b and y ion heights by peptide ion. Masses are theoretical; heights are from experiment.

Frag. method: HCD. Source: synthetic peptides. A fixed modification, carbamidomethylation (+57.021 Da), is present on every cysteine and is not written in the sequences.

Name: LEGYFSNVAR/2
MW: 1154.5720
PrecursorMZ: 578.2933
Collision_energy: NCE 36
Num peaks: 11
175.1190 19 y1
243.1339 33 b2
246.1561 6 y2
300.1554 17 b3
345.2245 4 y3
459.2674 9 y4
546.2994 39 y5
693.3679 59 y6
856.4312 12 y7
913.4526 100 y8
1042.4952 20 y9

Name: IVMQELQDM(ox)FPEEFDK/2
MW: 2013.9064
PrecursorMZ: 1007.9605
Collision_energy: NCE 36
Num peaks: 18
147.1128 12 y1
213.1598 46 b2
262.1397 19 y2
344.2002 8 b3
409.2082 26 y3
472.2588 4 b4
538.2507 21 y4
601.3014 10 b5
651.2714 2 y10 2+
667.2933 6 y5
714.3855 2 b6
764.3461 100 y6
911.4146 21 y7
957.4710 2 b8
1058.4500 7 y8
1173.4769 8 y9
1301.5354 3 y10
1414.6195 3 y11

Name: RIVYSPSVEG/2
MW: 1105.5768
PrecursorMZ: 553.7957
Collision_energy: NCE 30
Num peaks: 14
205.0819 27 y2
270.1924 3 b2
304.1503 10 y3
310.1818 3 b5 2+
358.7081 3 b6 2+
369.2609 12 b3
402.2242 8 b7 2+
488.2351 11 y5
516.2797 3 b9 2+
532.3242 19 b4
575.2672 3 y6
619.3562 60 b5
803.4410 86 b7
902.5094 100 b8